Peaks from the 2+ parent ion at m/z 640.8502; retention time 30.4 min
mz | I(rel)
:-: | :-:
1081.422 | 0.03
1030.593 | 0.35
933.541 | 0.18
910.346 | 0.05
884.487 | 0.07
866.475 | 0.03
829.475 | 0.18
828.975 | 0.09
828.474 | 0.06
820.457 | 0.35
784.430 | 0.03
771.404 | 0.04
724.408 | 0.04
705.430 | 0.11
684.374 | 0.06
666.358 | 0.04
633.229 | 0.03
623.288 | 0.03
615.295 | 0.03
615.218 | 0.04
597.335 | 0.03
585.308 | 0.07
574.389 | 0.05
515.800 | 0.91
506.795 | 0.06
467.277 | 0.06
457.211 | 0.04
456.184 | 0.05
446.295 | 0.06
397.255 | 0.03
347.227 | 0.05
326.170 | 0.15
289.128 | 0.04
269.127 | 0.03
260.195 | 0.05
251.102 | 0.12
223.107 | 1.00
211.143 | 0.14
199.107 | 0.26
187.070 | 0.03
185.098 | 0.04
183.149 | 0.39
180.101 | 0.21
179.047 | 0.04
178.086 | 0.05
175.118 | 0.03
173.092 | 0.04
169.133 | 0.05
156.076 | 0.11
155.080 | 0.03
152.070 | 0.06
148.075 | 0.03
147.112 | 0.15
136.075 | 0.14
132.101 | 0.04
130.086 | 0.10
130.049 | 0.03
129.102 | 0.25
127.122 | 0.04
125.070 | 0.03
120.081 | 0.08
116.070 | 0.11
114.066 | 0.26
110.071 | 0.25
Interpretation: SYPLDMKVSLK [confident]
Monoisotopic mass: 1279.6846 Da; Share of listed intensity explained: 64%; Source protein: Uromodulin (UMOD, P07911); Species: Homo sapiens; Observed mass: 1279.686 Da
Annotated peaks: {"y1-18": 129.10, "y1-17": 130.09, "imm(Y)": 136.08, "y1": 147.11, "internal-PL-28": 183.15, "internal-PL": 211.14, "a2": 223.11, "b2": 251.10, "y2": 260.20, "internal-PLD": 326.17, "y3": 347.23, "y4": 446.30, "internal-PLDM": 457.21, "y8(2+)": 467.28, "y9-18(2+)": 506.80, "y9(2+)": 515.80, "y5": 574.39, "internal-PLDMK": 585.31, "y10(2+)": 597.34, "internal-PLDMKV": 684.37, "y6": 705.43, "y7": 820.46, "y8": 933.54, "y9": 1030.59}

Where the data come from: The sample was taken from Homo sapiens. Conditions of this sample: material: urine; clinical group: healthy; extract: endogenous peptide fraction (ultrafiltrate); fraction: fraction 7-9; method: LC-MS/MS, Q Exactive. Fragmented by HCD.